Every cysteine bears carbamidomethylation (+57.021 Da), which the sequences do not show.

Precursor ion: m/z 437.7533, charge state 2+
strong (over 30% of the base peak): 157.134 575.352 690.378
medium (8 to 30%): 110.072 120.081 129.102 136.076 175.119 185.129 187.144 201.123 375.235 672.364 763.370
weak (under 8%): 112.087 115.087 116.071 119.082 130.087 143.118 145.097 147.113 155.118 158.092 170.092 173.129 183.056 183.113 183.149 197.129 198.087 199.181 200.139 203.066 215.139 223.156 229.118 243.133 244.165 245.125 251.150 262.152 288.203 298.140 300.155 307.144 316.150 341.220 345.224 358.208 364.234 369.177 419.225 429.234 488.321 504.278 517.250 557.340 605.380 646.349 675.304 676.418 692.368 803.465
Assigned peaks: 175.119 (y1+); 262.152 (y2+); 375.235 (y3+); 488.321 (y4+); 575.352 (y5+); 690.378 (y6+); 803.465 (y7+); 185.129 (b2+); 300.155 (b3+); 158.092 (y1-NH3+); 245.125 (y2-NH3+); 358.208 (y3-NH3+); 557.340 (y5-H2O+); 672.364 (y6-H2O+); 369.177 (b4-H2O+); 157.134 (a2+); 173.129 (int. SI-CO); 183.113 (int. SI-H2O); 201.123 (int. SI); 203.066 (int. DS); 229.118 (int. ID); 298.140 (int. IDS-H2O); 316.150 (int. IDS); 429.234 (int. IDSI); 112.087 (immonium R-NH3)
Proposed sequence: AIDSILSR, probability 0.99
Molecular formula: C37H67N11O13
Precursor mass error: +0.1 ppm
Share of listed intensity explained: 68%
Bonds covered: 7 of 7
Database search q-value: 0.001

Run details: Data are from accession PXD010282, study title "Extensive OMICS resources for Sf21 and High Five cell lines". Organisms in this study: Spodoptera frugiperda and Trichoplusia ni. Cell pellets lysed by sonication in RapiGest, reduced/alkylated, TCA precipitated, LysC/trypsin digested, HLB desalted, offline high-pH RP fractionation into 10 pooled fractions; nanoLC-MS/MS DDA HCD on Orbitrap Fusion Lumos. Sample details: strain: Sf21; material: cells; extract: tryptic peptides, high pH reversed-phase prefractionated; method: MaxQuant Andromeda peak list, HCD FTMS. Enzyme: trypsin. Where isotope peaks gave a fragment's charge, it was converted to its singly charged m/z.